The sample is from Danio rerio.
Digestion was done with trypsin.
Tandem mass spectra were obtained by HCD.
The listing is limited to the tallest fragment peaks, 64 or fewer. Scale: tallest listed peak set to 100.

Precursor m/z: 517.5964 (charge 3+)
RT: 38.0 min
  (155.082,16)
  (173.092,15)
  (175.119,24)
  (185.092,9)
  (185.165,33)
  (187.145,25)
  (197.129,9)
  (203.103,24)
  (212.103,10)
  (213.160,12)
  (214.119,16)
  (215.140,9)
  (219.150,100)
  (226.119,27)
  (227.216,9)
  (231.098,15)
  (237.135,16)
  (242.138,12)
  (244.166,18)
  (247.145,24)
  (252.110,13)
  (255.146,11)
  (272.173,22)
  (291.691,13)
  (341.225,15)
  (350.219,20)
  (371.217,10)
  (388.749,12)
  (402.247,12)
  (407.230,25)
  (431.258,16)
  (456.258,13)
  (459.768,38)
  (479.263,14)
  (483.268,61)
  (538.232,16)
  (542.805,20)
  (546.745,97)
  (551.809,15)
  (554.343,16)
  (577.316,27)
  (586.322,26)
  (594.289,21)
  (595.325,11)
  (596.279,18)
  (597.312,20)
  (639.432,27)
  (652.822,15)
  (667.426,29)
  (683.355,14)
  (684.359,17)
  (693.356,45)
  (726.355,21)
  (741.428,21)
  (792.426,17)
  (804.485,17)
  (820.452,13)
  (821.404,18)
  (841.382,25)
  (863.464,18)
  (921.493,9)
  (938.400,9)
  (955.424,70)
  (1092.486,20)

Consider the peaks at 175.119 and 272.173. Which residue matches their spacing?
The gap amounts to 97.054; the matching residue is proline (P) at residue mass 97.053.

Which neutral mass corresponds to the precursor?
It is 1549.767 Da, since (m/z − 1.00728) × 3 gives that value.

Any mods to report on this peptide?
No reportable modification.

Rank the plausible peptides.
1) FVIVHNDENPNPR (prob. 99%)

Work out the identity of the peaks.
- y1, 175.119
- VI-CO internal, 185.165
- NP internal, 212.103
- VI internal, 213.160
- a2, 219.150
- VH internal, 237.135
- y4^2, 242.138
- b2, 247.145
- HN internal, 252.110
- y2-NH3, 255.146
- y2, 272.173
- IVH internal, 350.219
- y4, 483.268
- y9-NH3^2, 538.232
- y9^2, 546.745
- y10^2, 596.279
- y5, 597.312
- y11^2, 652.822
- y12-H2O^2, 693.356
- y6, 726.355
- y7, 841.382
- y8-NH3, 938.400
- y8, 955.424
- y9, 1092.486
Probably mixed in: ATAVVDGQFK/2 at m/z 518.28, with b2 173.092, y4 479.263, y5 594.289, y7 792.426, y8 863.464